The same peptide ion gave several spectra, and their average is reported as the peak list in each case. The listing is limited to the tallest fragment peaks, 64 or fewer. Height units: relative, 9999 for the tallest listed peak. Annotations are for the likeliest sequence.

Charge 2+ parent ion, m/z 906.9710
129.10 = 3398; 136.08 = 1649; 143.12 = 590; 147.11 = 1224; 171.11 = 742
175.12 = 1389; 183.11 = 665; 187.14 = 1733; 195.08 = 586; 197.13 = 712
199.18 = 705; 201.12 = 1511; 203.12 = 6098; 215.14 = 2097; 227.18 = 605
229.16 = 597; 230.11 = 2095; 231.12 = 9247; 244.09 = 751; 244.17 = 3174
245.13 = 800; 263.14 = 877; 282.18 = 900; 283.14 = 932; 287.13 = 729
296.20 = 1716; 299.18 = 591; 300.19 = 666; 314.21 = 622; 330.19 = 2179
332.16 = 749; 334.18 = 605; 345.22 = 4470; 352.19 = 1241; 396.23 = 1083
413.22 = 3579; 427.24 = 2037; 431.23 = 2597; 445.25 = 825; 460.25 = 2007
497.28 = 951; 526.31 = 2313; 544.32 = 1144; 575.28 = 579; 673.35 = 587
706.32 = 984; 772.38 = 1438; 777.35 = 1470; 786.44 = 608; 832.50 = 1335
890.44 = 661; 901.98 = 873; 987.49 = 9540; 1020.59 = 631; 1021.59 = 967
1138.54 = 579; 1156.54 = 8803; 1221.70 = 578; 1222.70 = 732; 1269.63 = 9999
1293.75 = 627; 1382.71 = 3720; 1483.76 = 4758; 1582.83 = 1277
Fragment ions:
175.12: y1+ +R
345.22: y3+ +GL
460.25: y4+ +D
575.28: y5+ +D
706.32: y6+ +M
777.35: y7+ +A
890.44: y8+ +I
987.49: y9+ +P
1269.63: y11+ +I(+31.99)H
1382.71: y12+ +L
1483.76: y13+ +T
1582.83: y14+ +V
231.12: b2+ +MV
330.19: b3+ +V
431.23: b4+ +T
544.32: b5+ +L
413.22: b4-H2O+
526.31: b5-H2O+
203.12: a2+
143.12: internal-GL-CO
171.11: internal-GL
183.11: internal-VT-H2O
187.14: internal-TL-CO
197.13: internal-TL-H2O
201.12: internal-VT
215.14: internal-TL
282.18: internal-PIA
283.14: internal-I(+31.99)H
296.20: internal-VTL-H2O
300.19: internal-VVT
314.21: internal-VTL
396.23: internal-LI(+31.99)H
497.28: internal-TLI(+31.99)H
Leading candidate: MVVTLI(+31.99)HPIAMDDGLR, 0.99
Chemical formula: C78H133N21O24S2
Matched intensity: 67%

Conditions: The sample was taken from Escherichia coli. Note that fragmentation was by HCD.